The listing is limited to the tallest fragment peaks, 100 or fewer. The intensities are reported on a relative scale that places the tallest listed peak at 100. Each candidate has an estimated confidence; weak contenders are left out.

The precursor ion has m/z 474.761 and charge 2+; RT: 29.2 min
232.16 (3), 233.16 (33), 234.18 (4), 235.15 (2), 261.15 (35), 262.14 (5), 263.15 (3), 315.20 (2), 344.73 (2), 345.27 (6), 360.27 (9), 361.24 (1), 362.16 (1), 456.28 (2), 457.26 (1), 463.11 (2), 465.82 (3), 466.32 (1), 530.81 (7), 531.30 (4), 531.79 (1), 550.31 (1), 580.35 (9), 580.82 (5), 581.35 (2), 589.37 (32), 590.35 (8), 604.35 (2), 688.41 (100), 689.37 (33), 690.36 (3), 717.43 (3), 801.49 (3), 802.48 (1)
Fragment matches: y(2)+ +GR 232.16; y(3)+ +L 345.27; y(5)+ +DE 589.37; y(6)+ +V 688.41; y(7)+ +L 801.49; b(2)+ +FL 261.15; b(3)+ +V 360.27; b(5)+ +DE 604.35; b(6)+ +L 717.43; a(2)+ 233.16; p-H2O++ 465.82; b(3)+ M+1 361.24; y(5)+ M+1 590.35; y(6)+ M+1 689.37; y(7)+ M+1 802.48
Proposed peptide: FLVDELGR - confident
Modifications: none
Chemical formula: C43H69N11O13
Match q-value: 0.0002
Protein's organism: Bifidobacterium longum
Measured neutral mass: 947.507 Da
Order taken from the database: D4-E5, G7-R8

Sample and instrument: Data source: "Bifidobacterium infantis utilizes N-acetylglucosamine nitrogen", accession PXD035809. Species in the dataset: Bifidobacterium longum subsp. infantis and Bifidobacterium longum subsp. infantis ATCC 15697 = JCM 1222 = DSM 20088. The study tests whether Bifidobacterium longum subsp. infantis can use the nitrogen in N-acetylglucosamine (NAG), an amino sugar residue of human milk oligosaccharides, as a nitrogen source. The type strain was grown in modified MRS with complex nitrogen, L-cysteine only, or L-cysteine plus NAG, in triplicate. Some cultures carried 15N-labeled NAG or 15N-labeled L-cysteine so that incorporation into the proteome could be tracked and compared. The sample: strain: ATCC 15697 (UMA 272); material: cells; medium: modified MRS with L-cysteine 0.03% only; time: mid-exponential phase. Peptides were produced with trypsin as the protease. Acquisition was done on Orbitrap Fusion. Low-resolution MS/MS; allow 0.5 m/z on fragment masses.